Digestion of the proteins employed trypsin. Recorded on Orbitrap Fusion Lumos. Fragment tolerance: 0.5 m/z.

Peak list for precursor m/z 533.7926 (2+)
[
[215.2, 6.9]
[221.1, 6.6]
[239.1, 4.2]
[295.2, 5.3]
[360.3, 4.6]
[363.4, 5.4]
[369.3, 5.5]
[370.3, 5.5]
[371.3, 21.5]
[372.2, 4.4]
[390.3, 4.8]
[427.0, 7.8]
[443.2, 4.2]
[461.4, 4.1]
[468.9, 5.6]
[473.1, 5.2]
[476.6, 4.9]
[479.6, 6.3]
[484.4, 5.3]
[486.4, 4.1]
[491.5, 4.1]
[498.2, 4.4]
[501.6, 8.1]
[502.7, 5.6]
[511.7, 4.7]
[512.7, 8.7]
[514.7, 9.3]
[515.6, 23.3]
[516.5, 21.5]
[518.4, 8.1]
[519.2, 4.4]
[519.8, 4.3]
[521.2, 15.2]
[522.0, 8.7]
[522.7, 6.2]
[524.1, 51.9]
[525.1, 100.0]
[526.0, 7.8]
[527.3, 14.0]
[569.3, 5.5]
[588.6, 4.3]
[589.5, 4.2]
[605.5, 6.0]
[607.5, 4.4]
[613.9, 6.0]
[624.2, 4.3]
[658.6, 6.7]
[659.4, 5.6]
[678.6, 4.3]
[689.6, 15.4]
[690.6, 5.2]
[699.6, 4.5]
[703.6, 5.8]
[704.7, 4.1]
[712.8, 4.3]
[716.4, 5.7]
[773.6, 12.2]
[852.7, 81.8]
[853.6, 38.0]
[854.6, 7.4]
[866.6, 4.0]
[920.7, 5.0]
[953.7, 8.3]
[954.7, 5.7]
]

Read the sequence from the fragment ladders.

A neutral mass of 1065.571 Da follows from the precursor at m/z 533.7926 with charge 2+.

y series, C-terminal end first, starting from the mass of water plus a proton (19.018):
y 588.6: +569.6 = a gap of unknown composition
y 689.6: +101.0 = T
y 852.7: +163.1 = Y
y 953.7: +101.0 = T
From: last y ion; to: whole peptide (MH+); difference: 112.9 = L/I

From the N-terminus, the b series, with one proton (1.007) as its origin:
b2 215.2: +214.2 = a gap (could be D + V, or L/I + T, in either order)
b 607.5: +392.3 = a gap of unknown composition
b 678.6: +71.1 = A
b 920.7: +242.1 = a gap (could be E + L/I, or K/Q + N, in either order)
Step from the last b ion to MH+ less water: 127.9 = K/Q

Joining the ladders at b 607.5 and y 588.6: 128.5 = K/Q

Combined: LTYT(K/Q)A{242.1}(K/Q). These steps give only the mass of each gap. I and L are not distinguished.

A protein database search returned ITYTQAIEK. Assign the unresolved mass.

- IE: calculated 242.127, observed 242.1
Peptide mass: 1065.571 Da (calculated).

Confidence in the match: high, 99%
Interpreted peaks: 215.2 [b2+], 360.3 [b3-H2O+], 371.3 [y3-H2O+], 372.2 [y3-H2O+ isotope], 461.4 [b4-H2O+], 525.1 [prec-H2O++], 588.6 [y5+], 607.5 [b5+], 678.6 [b6+], 689.6 [y6+], 690.6 [y6+ isotope], 773.6 [b7-H2O+], 852.7 [y7+], 853.6 [y7+ isotope], 920.7 [b8+], 953.7 [y8+], 954.7 [y8+ isotope]